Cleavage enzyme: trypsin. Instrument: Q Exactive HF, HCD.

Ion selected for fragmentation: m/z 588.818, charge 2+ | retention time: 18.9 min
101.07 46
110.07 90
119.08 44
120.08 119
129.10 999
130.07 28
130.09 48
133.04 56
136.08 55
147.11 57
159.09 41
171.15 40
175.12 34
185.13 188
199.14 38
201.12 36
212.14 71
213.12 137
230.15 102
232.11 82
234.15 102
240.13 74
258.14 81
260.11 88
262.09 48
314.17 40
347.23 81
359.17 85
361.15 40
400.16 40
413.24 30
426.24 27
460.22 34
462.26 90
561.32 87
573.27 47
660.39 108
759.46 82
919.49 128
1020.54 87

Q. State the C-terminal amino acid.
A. Lysine, symbol K.

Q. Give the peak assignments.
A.
147.11 → y1 +K
234.15 → y2 +S
347.23 → y3 +I
462.26 → y4 +D
561.32 → y5 +V
660.39 → y6 +V
759.46 → y7 +V
919.49 → y8 +C(cam)
1020.54 → y9 +T
258.14 → b2 +(cam)-VT
130.09 → y1-NH3
240.13 → b2-H2O
400.16 → b3-H2O
129.10 → a1
230.15 → a2
171.15 → int. VV-CO
199.14 → int. VV
201.12 → int. IS
232.11 → int. C(cam)V-CO
260.11 → int. C(cam)V
262.09 → int. TC(cam)
314.17 → int. VVD
359.17 → int. C(cam)VV
361.15 → int. TC(cam)V
413.24 → int. VVVD
460.22 → int. TC(cam)VV
133.04 → imm. C(cam)

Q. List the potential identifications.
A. (cam)-VTC(cam)VVVDISK
Reliability: 0.85
Other candidates: nothing close

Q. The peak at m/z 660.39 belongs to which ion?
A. m/z 660.39 represents y6, namely the last 6 residues (VVDISK), charge 1+.

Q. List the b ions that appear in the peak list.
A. b2.

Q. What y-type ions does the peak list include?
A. y1, y2, y3, y4, y5, y6, y7, y8 and y9.

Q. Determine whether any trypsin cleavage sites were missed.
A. No.